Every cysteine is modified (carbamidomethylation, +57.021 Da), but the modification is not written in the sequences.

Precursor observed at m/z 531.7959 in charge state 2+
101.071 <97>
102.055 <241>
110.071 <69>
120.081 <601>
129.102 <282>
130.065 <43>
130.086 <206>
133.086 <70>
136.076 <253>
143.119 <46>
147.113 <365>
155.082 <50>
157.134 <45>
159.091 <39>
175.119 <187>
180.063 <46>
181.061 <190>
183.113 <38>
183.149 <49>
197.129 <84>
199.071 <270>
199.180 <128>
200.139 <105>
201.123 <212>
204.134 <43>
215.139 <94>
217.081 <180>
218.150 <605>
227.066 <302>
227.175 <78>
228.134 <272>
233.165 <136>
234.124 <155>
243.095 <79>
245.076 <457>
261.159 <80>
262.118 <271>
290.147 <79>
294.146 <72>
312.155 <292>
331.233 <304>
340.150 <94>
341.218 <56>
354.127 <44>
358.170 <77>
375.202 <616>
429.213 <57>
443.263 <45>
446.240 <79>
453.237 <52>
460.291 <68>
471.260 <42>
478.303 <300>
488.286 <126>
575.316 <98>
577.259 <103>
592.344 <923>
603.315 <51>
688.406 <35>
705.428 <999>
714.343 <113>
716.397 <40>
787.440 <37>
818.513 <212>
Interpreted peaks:
a1+: 102.055
immonium F: 120.081
y1-H2O+: 129.102
y1-NH3+: 130.086
y1+: 147.113
int. IL-CO: 199.180
y2-H2O+: 200.139
y2-NH3+: 201.123
a2+: 217.081
y2+: 218.150
b2-H2O+: 227.066
int. IL: 227.175
int. LN: 228.134
int. FI-CO: 233.165
int. NF-CO: 234.124
b2+: 245.076
int. FI: 261.159
int. NF: 262.118
y3+: 331.233
b3-H2O+: 340.150
int. ILN: 341.218
int. LNF: 375.202
int. NFIA: 446.240
b4-H2O+: 453.237
y4-H2O+: 460.291
y4+: 478.303
int. ILNF: 488.286
y5-NH3+: 575.316
y5+: 592.344
y6-NH3+: 688.406
y6+: 705.428
b6-H2O+: 714.343
y7+: 818.513
Putative peptide: EDILNFIAK
Reliability: firm, 99%
Molecular formula: C49H79N11O15 | Monoisotopic mass: 1061.5757 Da | Measured neutral mass: 1061.577 Da | Order not shown by the fragments: E1-D2

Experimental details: Sample species: Danio rerio. The protease used was trypsin. The instrument in this experiment was Q Exactive. Fragments with a clear isotope pattern were recalculated as singly charged ions.